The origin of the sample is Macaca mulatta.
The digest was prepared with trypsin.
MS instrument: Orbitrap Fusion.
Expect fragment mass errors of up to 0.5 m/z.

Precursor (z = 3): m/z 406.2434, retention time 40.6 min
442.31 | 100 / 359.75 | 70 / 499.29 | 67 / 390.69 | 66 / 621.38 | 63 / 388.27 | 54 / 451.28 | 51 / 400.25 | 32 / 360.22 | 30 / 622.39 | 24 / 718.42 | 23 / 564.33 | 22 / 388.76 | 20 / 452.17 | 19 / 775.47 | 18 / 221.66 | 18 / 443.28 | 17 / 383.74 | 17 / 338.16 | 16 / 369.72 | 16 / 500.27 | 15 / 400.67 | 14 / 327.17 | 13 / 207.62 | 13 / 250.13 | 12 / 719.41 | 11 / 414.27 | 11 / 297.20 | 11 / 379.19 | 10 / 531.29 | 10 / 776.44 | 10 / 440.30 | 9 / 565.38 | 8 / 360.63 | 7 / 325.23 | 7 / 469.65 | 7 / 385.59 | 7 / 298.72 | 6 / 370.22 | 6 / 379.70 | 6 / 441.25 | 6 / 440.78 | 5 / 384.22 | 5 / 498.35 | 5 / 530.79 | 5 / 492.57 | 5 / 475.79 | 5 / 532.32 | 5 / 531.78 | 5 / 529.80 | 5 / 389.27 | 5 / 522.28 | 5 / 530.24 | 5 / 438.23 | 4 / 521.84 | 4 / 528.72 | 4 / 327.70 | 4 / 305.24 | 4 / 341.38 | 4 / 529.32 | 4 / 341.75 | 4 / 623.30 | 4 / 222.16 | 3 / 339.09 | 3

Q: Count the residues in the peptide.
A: The peptide is 8 residues long.

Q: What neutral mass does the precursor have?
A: 1215.708 Da, i.e. (m/z − 1.00728) × 3.

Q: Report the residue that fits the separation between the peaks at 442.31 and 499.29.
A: The residue matching the gap of 56.98 is glycine (G), residue mass 57.02.

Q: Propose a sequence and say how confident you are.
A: (+304.21)-HGPGLIYR
Confidence: almost certain
Alternatives: none

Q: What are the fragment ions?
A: 338.16 [y2], 451.28 [y3], 564.33 [y4], 621.38 [y5], 718.42 [y6], 359.75 [y6++], 775.47 [y7], 388.27 [y7++], 442.31 [b1], 221.66 [b1++], 499.29 [b2], 250.13 [b2++], 298.72 [b3++], 327.17 [b4++], 383.74 [b5++], 440.30 [b6++], 521.84 [b7++], 414.27 [a1], 400.25 [prec-H2O+++], 443.28 [b1 M+1], 452.17 [y3 M+1], 500.27 [b2 M+1], 565.38 [y4 M+1], 622.39 [y5 M+1], 719.41 [y6 M+1], 776.44 [y7 M+1]

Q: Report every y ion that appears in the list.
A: y2, y3, y4, y5, y6 and y7.

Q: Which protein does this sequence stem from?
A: Alpha-2-HS-glycoprotein (EGK_11811, G7MJ30), residues 21 to 28; it is shared, with other genes numbering 1.

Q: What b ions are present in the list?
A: b1, b2, b3, b4, b5, b6 and b7.